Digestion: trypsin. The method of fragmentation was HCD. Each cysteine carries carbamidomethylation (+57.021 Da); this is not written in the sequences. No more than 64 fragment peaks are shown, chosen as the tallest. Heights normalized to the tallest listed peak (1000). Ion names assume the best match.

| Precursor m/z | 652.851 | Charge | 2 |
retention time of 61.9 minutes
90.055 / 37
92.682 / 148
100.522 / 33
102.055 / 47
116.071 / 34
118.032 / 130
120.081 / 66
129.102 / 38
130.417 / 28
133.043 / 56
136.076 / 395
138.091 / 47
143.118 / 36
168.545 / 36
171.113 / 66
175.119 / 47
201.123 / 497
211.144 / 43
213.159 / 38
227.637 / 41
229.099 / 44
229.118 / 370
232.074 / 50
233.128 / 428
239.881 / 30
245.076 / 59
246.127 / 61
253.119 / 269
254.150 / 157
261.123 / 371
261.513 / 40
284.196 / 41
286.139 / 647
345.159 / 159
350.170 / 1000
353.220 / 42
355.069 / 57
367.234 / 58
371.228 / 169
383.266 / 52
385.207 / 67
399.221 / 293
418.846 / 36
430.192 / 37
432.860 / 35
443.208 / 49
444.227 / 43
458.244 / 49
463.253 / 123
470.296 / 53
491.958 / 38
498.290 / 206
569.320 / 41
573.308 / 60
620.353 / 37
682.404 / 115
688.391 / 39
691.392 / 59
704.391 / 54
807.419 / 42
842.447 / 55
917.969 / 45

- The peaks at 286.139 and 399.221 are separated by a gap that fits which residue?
  Spacing 113.082 -> leucine or isoleucine (L/I), residue mass 113.084.

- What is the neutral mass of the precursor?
  Take the m/z, subtract 1.00728, multiply what remains by 2, and you get 1303.687 Da.

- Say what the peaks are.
  y1 (90.06), y2 (253.12), y3 (350.17), y4 (463.25), y7 (807.42), b2 (229.12), b3 (286.14), b4 (399.22), b5 (498.29), b7 (682.40), b8 (842.45), a2 (201.12), a4 (371.23), a5 (470.30), int(LG-CO) (143.12), int(LG) (171.11), int(LP) (211.14), int(LV) (213.16), int(AC) (232.07), int(PY-CO) (233.13), int(PY) (261.12), int(LGL) (284.20), int(IAC) (345.16), int(LGLV) (383.27), int(VIAC) (444.23), int(IACL) (458.24), C(cam) immonium (133.04), Y immonium (136.08)

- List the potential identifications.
  1. DLGLVIACLPYA (0.99)

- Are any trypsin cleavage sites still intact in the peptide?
  It has none.

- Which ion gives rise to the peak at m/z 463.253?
  The annotation at m/z 463.253 is y4, which stands for the last 4 residues (LPYA), charge 1+.

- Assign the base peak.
  The peak at m/z 350.170 is the ion y3, which here means the last 3 residues (PYA), charge 1+.